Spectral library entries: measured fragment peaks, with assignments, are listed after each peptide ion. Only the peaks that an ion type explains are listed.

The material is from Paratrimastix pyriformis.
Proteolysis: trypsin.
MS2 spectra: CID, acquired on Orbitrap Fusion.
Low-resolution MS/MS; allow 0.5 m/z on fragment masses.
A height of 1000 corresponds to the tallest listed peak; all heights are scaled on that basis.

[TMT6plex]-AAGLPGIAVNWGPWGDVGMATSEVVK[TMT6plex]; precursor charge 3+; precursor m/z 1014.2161
376.3:1000 [y(1)]
881.6:974 [y(15)²⁺]
1279.8:934 [b(11)]
979.5:830 [b(9)]
542.2:765 [b(4)]
891.7:759 [y(6)]
809.5:706 [b(7)]
640.5:633 [b(11)²⁺]
1093.6:632 [y(8) or b(10)]
974.4:561 [y(16)²⁺ or b(18)²⁺]
1280.8:560 [b(11) 13C]
1150.6:463 [y(9)]
475.4:436 [y(2)]
703.4:430 [y(4)]
1336.9:403 [b(12)]
946.4:382 [b(17)²⁺]
1234.6:358 [b(23)²⁺]
810.4:349 [b(7) 13C]
1031.6:347 [y(17)²⁺]
790.5:331 [y(5)]
1117.1:328 [y(19)²⁺ or b(21)-H2O²⁺]
853.0:314 [y(14)²⁺]
962.7:276 [y(7)]
Confidence: 99%

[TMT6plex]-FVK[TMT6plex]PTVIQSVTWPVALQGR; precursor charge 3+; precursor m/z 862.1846
740.3:1000 [y(7)]
830.1:786 [b(11)²⁺]
1027.6:776 [y(9)]
686.3:571 [b(8)²⁺]
721.2:491 [b(9)-H2O²⁺]
729.8:483 [b(9)²⁺]
741.3:439 [y(7) 13C]
926.7:435 [y(8)]
566.0:426 [b(6)²⁺]
779.3:383 [b(10)²⁺]
1213.7:262 [y(11)]
544.3:250 [y(5)]
516.4:226 [b(5)²⁺]
1028.6:225 [y(9) 13C]
Confidence: 99%

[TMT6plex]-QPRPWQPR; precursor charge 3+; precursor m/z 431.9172
512.1:1000 [b(6)²⁺]
358.3:675 [b(1)]
306.4:670 [b(3)²⁺]
683.3:663 [y(5)]
426.4:456 [prec-H2O³⁺]
469.2:325 [y(7)²⁺]
684.3:323 [y(5) 13C]
560.5:241 [b(7)²⁺]
342.5:227 [y(5)²⁺]
400.3:196 [y(3)]
594.3:155 [b(3)-NH3]
359.3:139 [b(1) 13C]
255.2:136 [y(2)-NH3]
272.2:126 [y(2)]
586.3:126 [y(4)]
448.1:122 [b(5)²⁺]
330.4:99 [a(1)]
175.2:98 [y(1)]
158.2:65 [y(1)-NH3]
Confidence: 95%